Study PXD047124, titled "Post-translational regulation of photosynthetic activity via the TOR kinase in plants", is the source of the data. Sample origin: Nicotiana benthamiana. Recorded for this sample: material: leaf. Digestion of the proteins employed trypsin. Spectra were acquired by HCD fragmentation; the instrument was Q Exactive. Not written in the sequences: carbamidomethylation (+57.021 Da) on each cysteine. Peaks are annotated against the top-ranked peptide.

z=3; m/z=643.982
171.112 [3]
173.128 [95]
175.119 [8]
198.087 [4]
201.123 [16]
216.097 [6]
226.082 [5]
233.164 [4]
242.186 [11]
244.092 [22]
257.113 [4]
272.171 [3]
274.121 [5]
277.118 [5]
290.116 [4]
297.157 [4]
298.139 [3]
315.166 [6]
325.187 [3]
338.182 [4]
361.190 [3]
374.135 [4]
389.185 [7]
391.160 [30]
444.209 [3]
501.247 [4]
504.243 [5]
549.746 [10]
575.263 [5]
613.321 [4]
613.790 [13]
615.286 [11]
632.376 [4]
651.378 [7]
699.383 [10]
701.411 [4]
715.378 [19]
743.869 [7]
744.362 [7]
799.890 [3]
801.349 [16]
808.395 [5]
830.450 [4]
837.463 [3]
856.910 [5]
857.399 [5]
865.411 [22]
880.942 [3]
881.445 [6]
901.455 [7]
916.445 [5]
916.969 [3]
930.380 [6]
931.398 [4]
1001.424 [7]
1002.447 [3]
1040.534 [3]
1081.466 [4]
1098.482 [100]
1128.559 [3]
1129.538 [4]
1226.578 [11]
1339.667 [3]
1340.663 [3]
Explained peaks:
175.12 y1
338.18 y2
501.25 y3
615.29 y4
801.35 y6
930.38 y7
1001.42 y8
1098.48 y9
549.75 y9(2+)
1226.58 y10
613.79 y10(2+)
1339.67 y11
743.87 y12(2+)
808.40 y13(2+)
865.41 y14(2+)
201.12 b2
315.17 b3
444.21 b4
1081.47 y9-17
856.91 y14-17(2+)
297.16 b3-18
298.14 b3-17
173.13 a2
216.10 int NE-28
226.08 int NE-18
242.19 int LK
244.09 int NE
277.12 int EF
391.16 int NEF
504.24 int INEF
1340.66 y11 13C
Ranked matches:
#1 SINEFLKPAEGENYYR - 99%
Elemental formula: C87H128N22O28 | Monoisotopic mass: 1928.9268 Da | Measured neutral mass: 1928.924 Da | Order taken from the database: S1-I2, G11-E12